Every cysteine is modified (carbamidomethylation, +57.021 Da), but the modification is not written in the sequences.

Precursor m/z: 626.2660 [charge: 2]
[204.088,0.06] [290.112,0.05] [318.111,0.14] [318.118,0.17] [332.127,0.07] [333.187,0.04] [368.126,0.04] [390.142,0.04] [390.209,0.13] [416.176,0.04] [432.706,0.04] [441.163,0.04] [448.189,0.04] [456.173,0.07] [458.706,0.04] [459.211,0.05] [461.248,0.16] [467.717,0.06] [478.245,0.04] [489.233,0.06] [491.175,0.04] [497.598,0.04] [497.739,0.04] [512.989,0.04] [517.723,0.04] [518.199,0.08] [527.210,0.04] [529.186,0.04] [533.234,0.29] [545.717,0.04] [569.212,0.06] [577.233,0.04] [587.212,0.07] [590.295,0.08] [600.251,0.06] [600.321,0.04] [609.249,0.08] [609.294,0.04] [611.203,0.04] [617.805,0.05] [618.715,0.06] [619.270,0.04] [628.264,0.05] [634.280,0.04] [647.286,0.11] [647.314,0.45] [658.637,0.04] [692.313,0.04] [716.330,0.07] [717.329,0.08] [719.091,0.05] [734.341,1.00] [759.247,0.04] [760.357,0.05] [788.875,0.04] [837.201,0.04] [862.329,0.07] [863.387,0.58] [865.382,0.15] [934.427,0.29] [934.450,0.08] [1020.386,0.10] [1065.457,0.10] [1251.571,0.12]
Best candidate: GEMAESGEAGTGR, probability 0.99
Modified residues: none; Calculated monoisotopic mass: 1250.5197 Da; Error: -1.8 ppm; Explained intensity: 63%; Cleavages seen: 10 of 12; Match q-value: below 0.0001; Protein: Coenzyme A biosynthesis bifunctional protein CoaBC (coaBC, Q576Q2); Residues: 155-167; Species: Brucella abortus; Precursor neutral mass: 1250.517 Da; Order not shown by the fragments: G1-E2, G12-R13
Fragment ions:
290.112	a(3)
318.111	b(3)
332.127	EMA internal
333.187	y(3)
390.209	y(4)
458.706	y(10)-H2O^2
459.211	y(10)-H2O^2+i
461.248	y(5)
467.717	y(10)^2
518.199	b(5)
533.234	y(11)^2
587.212	b(6)-H2O
590.295	y(6)
647.314	y(7)
716.330	y(8)-H2O
717.329	y(8)-NH3
734.341	y(8)
862.329	b(9)
863.387	y(9)
934.427	y(10)
1020.386	b(11)
1065.457	y(11)

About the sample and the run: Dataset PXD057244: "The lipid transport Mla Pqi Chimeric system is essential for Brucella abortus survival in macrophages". Organism of origin: Brucella abortus. The sample: material: cell lysate; extract: Strep-tag affinity pull-down of MpcA (MagStrep XT beads). Cleavage enzyme: trypsin. Measured on timsTOF Pro.